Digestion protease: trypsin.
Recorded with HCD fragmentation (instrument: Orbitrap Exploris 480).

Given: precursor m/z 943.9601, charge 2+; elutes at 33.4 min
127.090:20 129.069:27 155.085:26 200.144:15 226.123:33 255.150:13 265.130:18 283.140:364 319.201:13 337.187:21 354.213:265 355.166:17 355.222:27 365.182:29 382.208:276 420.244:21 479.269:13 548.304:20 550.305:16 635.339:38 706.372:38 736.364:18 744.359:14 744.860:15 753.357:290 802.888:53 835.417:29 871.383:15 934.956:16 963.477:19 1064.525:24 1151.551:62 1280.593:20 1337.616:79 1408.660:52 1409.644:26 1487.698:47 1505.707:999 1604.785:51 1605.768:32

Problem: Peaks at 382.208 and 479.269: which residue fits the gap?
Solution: Difference 97.061, in line with proline (P) (residue mass 97.053).

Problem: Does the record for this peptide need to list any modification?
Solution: The answer is no.

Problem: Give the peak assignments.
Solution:
- 319.201: y3 +TAK
- 420.244: y4 +T
- 548.304: y6 +GA
- 635.339: y7 +S
- 706.372: y8 +A
- 835.417: y9 +E
- 963.477: y10 +Q
- 1064.525: y11 +T
- 1151.551: y12 +S
- 1280.593: y13 +E
- 1337.616: y14 +G
- 1408.660: y15 +A
- 1505.707: y16 +P
- 753.357: y16^2+
- 1604.785: y17 +V
- 802.888: y17^2+
- 283.140: b3 +GPQ
- 382.208: b4 +V
- 479.269: b5 +P
- 550.305: b6 +A
- 736.364: b8 +GE
- 1487.698: y16-H2O
- 744.359: y16-H2O^2+
- 265.130: b3-H2O
- 365.182: b4-NH3
- 255.150: a3
- 354.213: a4
- 934.956: p-H2O^2+
- 744.860: y16-H2O^2+ isotope

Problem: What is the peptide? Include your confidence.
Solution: GPQVPAGESTQEASGATTAK (prob. 0.99)